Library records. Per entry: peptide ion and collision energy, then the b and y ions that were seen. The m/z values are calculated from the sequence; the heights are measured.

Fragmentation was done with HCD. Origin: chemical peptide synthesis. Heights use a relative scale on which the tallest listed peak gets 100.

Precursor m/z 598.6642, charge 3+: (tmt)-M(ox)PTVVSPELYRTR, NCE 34
175.12 43 y1
276.17 7 y2
298.17 7 y4^2
354.71 41 y5^2
377.21 28 b1
419.23 3 y6^2
432.27 4 y3
467.76 61 y7^2
511.27 38 y8^2
560.81 19 y9^2
575.31 12 b3
595.33 9 y4
660.87 11 y11^2
674.37 33 b4
709.39 100 y12^2
773.44 13 b5
810.44 5 b12^2
837.46 5 y6
860.47 6 b6
934.51 25 y7
1021.54 10 y8
1120.61 5 y9

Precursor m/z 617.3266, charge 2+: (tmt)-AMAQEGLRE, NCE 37
148.06 6 y1
301.21 65 b1
304.16 12 y2
432.25 59 b2
474.27 100 y4
503.28 59 b3
543.80 58 b8^2
603.31 15 y5
631.34 72 b4
731.37 13 y6
760.39 72 b5
802.41 34 y7
817.41 97 b6
930.49 34 b7
933.45 54 y8

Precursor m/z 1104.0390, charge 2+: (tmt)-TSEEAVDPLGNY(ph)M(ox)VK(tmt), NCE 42
331.22 31 b1
376.28 69 y1
418.25 20 b2
475.34 23 y2
547.29 43 b3
622.38 1 y3
676.34 82 b4
747.37 69 b5
846.44 25 b6
961.47 100 b7
1058.52 4 b8
1171.60 4 b9
1228.63 3 b10
1246.61 2 y8
1342.67 3 b11

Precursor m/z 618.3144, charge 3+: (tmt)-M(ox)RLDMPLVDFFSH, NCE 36
156.08 100 y1
243.11 40 y2
381.21 23 b4^2
390.18 5 y3
446.73 5 b5^2
481.24 2 y8^2
495.26 3 b6^2
537.25 5 y4
551.80 10 b7^2
601.34 7 b8^2
652.27 4 y5
658.85 60 b9^2
732.38 16 b10^2
751.34 4 y6
761.42 2 b4
805.92 6 b11^2
849.43 3 b12^2
892.46 2 b5
961.48 3 y8
1092.52 2 y9
1316.69 3 b9

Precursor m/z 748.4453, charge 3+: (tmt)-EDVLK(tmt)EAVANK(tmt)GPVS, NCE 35
302.17 12 y3
359.21 23 b1
474.24 91 b2
522.33 35 b5^2
573.31 21 b3
586.85 83 b6^2
622.37 100 b7^2
671.90 84 b8^2
686.39 19 b4
707.42 44 b9^2
716.45 32 y5
764.44 29 b10^2
779.47 17 y11^2
830.49 29 y6
836.01 16 y12^2
885.55 49 y13^2
901.53 47 y7
943.07 23 b11^2
971.58 9 b12^2
1000.60 23 y8
1071.64 17 y9
1200.68 9 y10
1243.73 7 b7
1342.80 5 b8
1413.84 4 b9

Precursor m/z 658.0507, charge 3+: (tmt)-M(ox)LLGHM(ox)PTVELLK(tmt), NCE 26
376.28 26 y1
399.23 36 b5^2
472.75 100 b6^2
489.36 33 y2
514.83 37 y7^2
521.27 1 b7^2
571.80 13 b8^2
588.35 13 y8^2
602.44 22 y3
603.37 3 b3
621.33 14 b9^2
656.88 2 y9^2
660.40 5 b4
685.85 23 b10^2
731.49 40 y4
742.40 18 b11^2
797.45 16 b5
798.94 6 b12^2
830.55 18 y5
931.60 4 y6
944.49 18 b6
1028.66 66 y7
1175.69 1 y8

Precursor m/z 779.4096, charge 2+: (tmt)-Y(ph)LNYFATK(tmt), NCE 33
376.28 92 y1
473.20 100 b1
477.32 86 y2
548.36 87 y3
586.28 42 b2
695.43 76 y4
700.33 66 b3
858.49 38 y5
863.39 49 b4
972.54 40 y6
1010.46 40 b5
1081.50 31 b6
1085.62 34 y7
1182.54 6 b7

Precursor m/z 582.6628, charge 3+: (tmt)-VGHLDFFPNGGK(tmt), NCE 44
262.16 23 b3^2
318.71 5 b4^2
329.24 6 b1
351.21 3 y5^2
376.22 100 b5^2
376.28 6 y1
386.26 17 b2
433.30 5 y2
449.75 3 b6^2
490.32 17 y3
523.32 32 b3
604.36 16 y4
636.40 3 b4
701.41 17 y5
751.43 15 b5
898.50 2 b6

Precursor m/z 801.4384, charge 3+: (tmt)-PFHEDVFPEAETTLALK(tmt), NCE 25
376.28 100 y1
477.75 30 b6^2
489.36 70 y2
551.28 20 b7^2
560.40 100 y3
599.81 10 b8^2
651.38 30 y10^2
664.33 30 b9^2
673.48 40 y4
699.85 30 b10^2
724.91 10 y11^2
764.37 60 b11^2
814.89 30 b12^2
865.42 20 b13^2
875.58 20 y6
954.49 20 b6
957.48 50 b15^2
1014.02 10 b16^2
1075.66 10 y8
1101.56 60 b7
1301.75 20 y10